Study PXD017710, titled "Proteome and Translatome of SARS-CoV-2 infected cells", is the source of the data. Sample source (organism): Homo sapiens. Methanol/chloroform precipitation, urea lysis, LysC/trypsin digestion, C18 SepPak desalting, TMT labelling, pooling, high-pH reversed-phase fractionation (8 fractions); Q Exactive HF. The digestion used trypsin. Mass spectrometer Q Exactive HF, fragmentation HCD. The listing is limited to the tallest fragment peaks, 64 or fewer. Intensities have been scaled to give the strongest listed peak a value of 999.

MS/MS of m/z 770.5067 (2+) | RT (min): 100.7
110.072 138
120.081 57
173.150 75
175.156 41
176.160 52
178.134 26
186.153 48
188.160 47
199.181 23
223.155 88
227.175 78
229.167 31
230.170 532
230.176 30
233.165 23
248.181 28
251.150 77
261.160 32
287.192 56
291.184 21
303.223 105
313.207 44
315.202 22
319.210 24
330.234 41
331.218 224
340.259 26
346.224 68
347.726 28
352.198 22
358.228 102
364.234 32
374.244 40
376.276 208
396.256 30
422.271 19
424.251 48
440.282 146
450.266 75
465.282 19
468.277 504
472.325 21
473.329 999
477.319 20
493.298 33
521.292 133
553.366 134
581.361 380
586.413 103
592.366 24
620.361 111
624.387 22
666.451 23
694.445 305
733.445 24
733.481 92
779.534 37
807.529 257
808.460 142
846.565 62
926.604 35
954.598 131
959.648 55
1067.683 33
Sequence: (tmt)-THILLFLPK(tmt), firm, 99%
PTMs: a TMT 6/10/11-plex tag on the N-terminus and a TMT 6/10/11-plex tag on K9; Elemental formula: C70[13C]8H128N14[15N]2O15; Mass error: +2.2 ppm; Intensity explained: 78%; Bonds covered: 8 of 8; Measured neutral mass: 1538.999 Da
Assigned peaks: y2 (473.33), intact tag (230.17), b2 (468.28), b3 (581.36), b4 (694.45), b5 (807.53), b1 (331.22), y1 (376.28), a2 (440.28), imm H (110.07), a3 (553.37), b6 (954.60), a1 (303.22), y3 (586.41), y4 (733.48), int. HI-28 (223.16), int. IL (227.18), int. HI (251.15), b2-18 (450.27), y5 (846.57), imm F (120.08), y6 (959.65), int. LLF (374.24), a5 (779.53), a6 (926.60), b7 (1067.68), int. LF (261.16), int. HIL (364.23), b4^2 (347.73), int. ILL (340.26), a4 (666.45), int. IL-28 (199.18), int. LF-28 (233.17), int. HILL (477.32)